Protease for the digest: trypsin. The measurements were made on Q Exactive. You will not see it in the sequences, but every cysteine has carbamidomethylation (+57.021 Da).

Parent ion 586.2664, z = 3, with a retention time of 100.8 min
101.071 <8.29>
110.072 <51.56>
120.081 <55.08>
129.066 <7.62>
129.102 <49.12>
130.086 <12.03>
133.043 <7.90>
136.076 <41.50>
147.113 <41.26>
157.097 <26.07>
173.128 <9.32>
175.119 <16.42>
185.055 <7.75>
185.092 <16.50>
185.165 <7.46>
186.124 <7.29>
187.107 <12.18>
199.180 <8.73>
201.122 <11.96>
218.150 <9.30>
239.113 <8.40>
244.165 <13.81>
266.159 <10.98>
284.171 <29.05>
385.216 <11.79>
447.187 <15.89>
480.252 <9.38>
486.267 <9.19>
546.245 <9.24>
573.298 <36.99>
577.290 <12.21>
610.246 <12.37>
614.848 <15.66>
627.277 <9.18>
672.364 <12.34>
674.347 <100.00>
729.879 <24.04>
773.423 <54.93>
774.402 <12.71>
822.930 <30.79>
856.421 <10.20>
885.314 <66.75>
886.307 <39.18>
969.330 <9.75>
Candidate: SPFDYCDVVTSTTHK - secure
Theoretical neutral mass: 1755.7774 Da; Mass error: -0.0 ppm; Bonds covered: 11 of 14; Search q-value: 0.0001
Fragment annotation: 110.072 imm. H; 120.081 imm. F; 129.102 y1-H2O+; 130.086 y1-NH3+; 133.043 imm. C(cam); 136.076 imm. Y; 147.113 y1+; 157.097 a2+; 173.128 internal-VT-CO; 185.092 b2+; 201.122 internal-VT; 239.113 internal-TH; 266.159 y2-H2O+; 284.171 y2+; 385.216 y3+; 447.187 b4+; 486.267 y4+; 573.298 y5+; 610.246 b5+; 674.347 y6+; 773.423 y7+; 885.314 b7+